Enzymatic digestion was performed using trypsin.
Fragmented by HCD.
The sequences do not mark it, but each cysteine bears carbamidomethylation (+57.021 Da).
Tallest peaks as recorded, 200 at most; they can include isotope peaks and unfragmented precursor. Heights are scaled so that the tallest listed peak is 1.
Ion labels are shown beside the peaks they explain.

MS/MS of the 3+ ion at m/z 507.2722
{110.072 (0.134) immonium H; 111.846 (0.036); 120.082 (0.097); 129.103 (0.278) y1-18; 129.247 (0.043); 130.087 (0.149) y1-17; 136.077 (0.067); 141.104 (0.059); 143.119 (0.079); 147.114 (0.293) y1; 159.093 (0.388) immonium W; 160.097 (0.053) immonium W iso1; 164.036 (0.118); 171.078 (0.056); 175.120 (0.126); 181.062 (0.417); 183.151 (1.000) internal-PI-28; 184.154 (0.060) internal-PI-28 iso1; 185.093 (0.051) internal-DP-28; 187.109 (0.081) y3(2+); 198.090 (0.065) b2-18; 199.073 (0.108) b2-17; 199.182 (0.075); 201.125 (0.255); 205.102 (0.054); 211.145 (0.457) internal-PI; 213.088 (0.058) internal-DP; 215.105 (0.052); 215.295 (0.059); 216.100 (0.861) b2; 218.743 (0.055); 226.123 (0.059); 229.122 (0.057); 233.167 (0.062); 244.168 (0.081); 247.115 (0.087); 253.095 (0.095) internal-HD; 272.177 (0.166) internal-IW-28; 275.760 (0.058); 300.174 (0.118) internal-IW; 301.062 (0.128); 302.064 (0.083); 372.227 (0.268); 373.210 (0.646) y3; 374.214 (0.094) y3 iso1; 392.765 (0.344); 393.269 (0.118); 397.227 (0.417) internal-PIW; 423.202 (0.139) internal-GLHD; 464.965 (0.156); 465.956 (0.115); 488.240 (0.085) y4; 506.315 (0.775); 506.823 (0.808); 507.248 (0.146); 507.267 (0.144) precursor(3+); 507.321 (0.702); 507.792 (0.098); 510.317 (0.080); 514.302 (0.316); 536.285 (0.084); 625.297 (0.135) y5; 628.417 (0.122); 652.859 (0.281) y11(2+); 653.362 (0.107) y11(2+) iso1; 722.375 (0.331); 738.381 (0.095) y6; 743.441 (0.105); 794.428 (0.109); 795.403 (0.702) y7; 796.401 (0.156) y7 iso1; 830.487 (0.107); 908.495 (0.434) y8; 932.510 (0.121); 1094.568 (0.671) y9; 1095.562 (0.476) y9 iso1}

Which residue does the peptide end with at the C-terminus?
Lysine, symbol K.

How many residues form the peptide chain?
13 residues long.

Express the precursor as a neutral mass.
Neutral mass = 3 × (m/z − 1.00728) = 1518.795 Da.

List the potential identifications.
SQPIWIGLHDPQ(+0.98)K
Chance of being right: 99%
Next best: none found

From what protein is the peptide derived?
Regenerating islet-derived protein 4 (REG4, Q9BYZ8), residues 89 to 101.

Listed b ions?
b2.

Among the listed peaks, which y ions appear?
y1, y3, y4, y5, y6, y7, y8, y9 and y11.